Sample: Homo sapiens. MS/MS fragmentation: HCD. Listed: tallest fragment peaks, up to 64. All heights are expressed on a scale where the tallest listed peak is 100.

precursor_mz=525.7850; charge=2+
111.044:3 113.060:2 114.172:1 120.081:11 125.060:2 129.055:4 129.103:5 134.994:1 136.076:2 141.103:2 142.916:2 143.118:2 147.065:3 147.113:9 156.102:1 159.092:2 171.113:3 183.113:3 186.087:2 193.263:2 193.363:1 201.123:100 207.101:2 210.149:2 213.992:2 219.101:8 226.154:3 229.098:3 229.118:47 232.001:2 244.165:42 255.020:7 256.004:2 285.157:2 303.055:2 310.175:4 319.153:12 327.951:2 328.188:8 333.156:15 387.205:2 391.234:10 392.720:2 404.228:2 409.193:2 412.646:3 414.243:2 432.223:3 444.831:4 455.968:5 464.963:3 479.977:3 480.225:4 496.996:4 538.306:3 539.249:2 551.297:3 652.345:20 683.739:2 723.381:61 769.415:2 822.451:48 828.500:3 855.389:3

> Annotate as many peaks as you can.
y1 +K (147.113) | y2 +P (244.165) | y3 +F (391.234) | y4 +F (538.306) | y5 +N (652.345) | y6 +A (723.381) | y7 +V (822.451) | b2 +DL (229.118) | b3 +V (328.188) | y1-H2O (129.103) | y2-H2O (226.154) | b3-H2O (310.175) | a2 (201.123) | int. VA-CO (143.118) | int. VA (171.113) | int. AN (186.087) | int. VAN (285.157) | int. ANF (333.156) | int. VANF (432.223) | int. ANFF (480.225) | Imm-F (120.081)

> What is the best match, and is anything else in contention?
  DLVANFFPK: secure, 99%

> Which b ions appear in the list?
b2 and b3.

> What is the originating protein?
Proteasome activator complex subunit 3 (PSME3, P61289), residues 28 to 36.

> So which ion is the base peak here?
That peak, m/z 201.123, is a2: the first 2 residues (DL), charge 1+, minus CO.